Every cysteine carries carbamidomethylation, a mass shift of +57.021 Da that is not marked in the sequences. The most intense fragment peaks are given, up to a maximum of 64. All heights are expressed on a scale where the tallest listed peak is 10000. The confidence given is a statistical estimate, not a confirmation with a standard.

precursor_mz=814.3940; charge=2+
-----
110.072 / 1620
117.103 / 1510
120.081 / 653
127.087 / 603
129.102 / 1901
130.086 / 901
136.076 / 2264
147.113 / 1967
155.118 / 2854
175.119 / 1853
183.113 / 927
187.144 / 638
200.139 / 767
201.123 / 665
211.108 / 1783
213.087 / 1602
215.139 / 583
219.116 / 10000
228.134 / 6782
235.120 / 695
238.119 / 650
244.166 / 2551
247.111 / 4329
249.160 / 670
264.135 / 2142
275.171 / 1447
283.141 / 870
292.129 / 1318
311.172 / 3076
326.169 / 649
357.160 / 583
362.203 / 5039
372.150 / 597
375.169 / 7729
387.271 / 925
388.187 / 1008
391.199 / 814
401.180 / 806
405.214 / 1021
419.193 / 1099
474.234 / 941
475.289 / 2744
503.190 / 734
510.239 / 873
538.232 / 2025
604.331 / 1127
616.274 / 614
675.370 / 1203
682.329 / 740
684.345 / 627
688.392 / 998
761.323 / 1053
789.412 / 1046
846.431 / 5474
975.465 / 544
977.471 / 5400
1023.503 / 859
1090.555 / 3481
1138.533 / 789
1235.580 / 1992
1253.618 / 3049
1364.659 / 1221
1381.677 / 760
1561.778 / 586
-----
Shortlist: {"M(ox)VQYLMGNAEISGAK": "99%"}
PTMs: oxidation on M1 | Theoretical neutral mass: 1626.7746 Da | Backbone bonds with an ion: 12 of 14 | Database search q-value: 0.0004 | Organism: Spodoptera frugiperda | Observed mass: 1626.773 Da | Residues whose order the peaks leave open: M1-V2, G13-A14
Interpreted peaks: y1-H2O = 129.102, y1-NH3 = 130.086, imm(Y) = 136.076, y1 = 147.113, b2-CH4SO = 183.113, y2-H2O = 200.139, y2-NH3 = 201.123, a2 = 219.116, internal-VQ = 228.134, b2 = 247.111, internal-QY-CO = 264.135, y3 = 275.171, internal-QY = 292.129, b3-CH4SO = 311.172, b3-H2O = 357.160, y4 = 362.203, internal-GNAE = 372.150, b3 = 375.169, internal-VQY = 391.199, internal-QYL = 405.214, b4-CH4SO = 474.234, y5 = 475.289, a4 = 510.239, b4 = 538.232, y6 = 604.331, y7 = 675.370, y8 = 789.412, y9 = 846.431, y10 = 977.471, y11 = 1090.555, y12 = 1253.618, y13-NH3 = 1364.659, y13 = 1381.677

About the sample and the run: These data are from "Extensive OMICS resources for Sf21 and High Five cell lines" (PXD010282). Species listed for the study: Spodoptera frugiperda and Trichoplusia ni. Digestion protease: trypsin. Peaks come from MaxQuant's processed lists, in which most multiply charged fragments are given as 1+.